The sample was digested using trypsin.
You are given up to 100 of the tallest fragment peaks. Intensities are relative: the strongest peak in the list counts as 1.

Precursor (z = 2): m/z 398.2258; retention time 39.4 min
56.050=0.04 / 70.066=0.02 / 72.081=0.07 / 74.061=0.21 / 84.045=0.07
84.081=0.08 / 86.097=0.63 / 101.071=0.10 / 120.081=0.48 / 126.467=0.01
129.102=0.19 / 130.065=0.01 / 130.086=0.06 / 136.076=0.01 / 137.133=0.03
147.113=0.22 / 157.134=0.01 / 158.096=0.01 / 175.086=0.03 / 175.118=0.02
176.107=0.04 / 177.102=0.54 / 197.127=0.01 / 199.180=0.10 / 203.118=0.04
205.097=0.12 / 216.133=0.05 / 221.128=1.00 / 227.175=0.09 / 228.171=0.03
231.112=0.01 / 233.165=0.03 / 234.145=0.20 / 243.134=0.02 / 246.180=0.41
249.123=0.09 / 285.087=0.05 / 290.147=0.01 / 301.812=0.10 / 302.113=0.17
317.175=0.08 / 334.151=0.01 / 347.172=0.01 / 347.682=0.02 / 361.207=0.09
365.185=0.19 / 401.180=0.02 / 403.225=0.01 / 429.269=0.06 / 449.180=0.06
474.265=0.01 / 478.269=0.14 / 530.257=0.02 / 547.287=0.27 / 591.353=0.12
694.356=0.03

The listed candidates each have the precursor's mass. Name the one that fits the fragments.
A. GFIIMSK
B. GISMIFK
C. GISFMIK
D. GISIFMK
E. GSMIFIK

Option A, GFIIMSK.

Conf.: 99%
Matched peaks: 84.08 -> K-NH3 immonium, 86.10 -> L/I immonium, 120.08 -> F immonium, 129.10 -> y(1)-H2O, 130.09 -> y(1)-NH3, 147.11 -> y(1), 177.10 -> a(2), 199.18 -> int(II-CO), 205.10 -> b(2), 216.13 -> y(2)-H2O, 227.18 -> int(II), 234.15 -> y(2), 347.17 -> y(3)-H2O, 365.19 -> y(3), 478.27 -> y(4), 591.35 -> y(5)